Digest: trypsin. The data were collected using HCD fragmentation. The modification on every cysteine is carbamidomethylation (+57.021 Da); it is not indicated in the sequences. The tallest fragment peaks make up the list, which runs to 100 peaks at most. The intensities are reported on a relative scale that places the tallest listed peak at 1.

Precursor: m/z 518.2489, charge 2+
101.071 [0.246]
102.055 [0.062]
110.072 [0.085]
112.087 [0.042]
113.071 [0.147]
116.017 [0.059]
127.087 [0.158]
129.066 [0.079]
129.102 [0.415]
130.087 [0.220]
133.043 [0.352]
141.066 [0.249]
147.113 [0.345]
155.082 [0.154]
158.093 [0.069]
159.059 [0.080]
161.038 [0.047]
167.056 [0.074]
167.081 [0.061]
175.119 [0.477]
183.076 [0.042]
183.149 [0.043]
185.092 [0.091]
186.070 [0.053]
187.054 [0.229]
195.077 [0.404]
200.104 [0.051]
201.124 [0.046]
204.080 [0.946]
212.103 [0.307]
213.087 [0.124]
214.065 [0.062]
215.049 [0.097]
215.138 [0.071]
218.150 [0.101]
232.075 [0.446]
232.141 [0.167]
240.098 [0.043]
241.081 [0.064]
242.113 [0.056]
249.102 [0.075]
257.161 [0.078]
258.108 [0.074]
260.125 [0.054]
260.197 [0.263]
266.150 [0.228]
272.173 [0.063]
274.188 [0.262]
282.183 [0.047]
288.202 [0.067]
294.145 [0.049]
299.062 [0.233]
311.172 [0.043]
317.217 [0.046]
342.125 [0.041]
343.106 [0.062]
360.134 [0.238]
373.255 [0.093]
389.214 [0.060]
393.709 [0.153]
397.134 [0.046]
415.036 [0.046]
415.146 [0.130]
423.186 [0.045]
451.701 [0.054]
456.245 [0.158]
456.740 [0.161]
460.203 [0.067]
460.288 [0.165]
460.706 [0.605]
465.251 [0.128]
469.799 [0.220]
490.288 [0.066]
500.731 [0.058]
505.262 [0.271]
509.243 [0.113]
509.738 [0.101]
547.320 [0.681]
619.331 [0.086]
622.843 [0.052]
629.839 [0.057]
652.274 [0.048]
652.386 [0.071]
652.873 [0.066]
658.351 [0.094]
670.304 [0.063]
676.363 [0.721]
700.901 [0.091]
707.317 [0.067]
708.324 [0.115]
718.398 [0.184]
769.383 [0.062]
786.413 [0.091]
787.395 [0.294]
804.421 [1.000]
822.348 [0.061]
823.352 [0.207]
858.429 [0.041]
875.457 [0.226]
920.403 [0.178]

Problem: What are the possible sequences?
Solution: CAQESSVVR
Probability: 0.99

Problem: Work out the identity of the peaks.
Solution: 101.071 -> imm. Q, 102.055 -> imm. E, 112.087 -> imm. R-NH3, 133.043 -> a1, 158.093 -> y1-NH3, 175.119 -> y1, 200.104 -> int. AQ, 204.080 -> a2, 214.065 -> b2-H2O, 232.075 -> b2, 240.098 -> int. QE-H2O, 257.161 -> y2-NH3, 258.108 -> int. QE, 274.188 -> y2, 342.125 -> b3-H2O, 343.106 -> b3-NH3, 360.134 -> b3, 373.255 -> y3, 393.709 -> y7-H2O²⁺, 460.288 -> y4, 509.243 -> prec-H2O²⁺, 509.738 -> prec-NH3²⁺, 547.320 -> y5, 658.351 -> y6-H2O, 676.363 -> y6, 786.413 -> y7-H2O, 787.395 -> y7-NH3, 804.421 -> y7, 858.429 -> y8-NH3, 875.457 -> y8

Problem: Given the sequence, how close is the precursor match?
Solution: The error is +1.7 ppm relative to the theoretical m/z of 518.2480.

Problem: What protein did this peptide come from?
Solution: Tissue-type plasminogen activator (PLAT, P00750), residues 419 to 427.

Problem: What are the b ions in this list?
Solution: b2 and b3.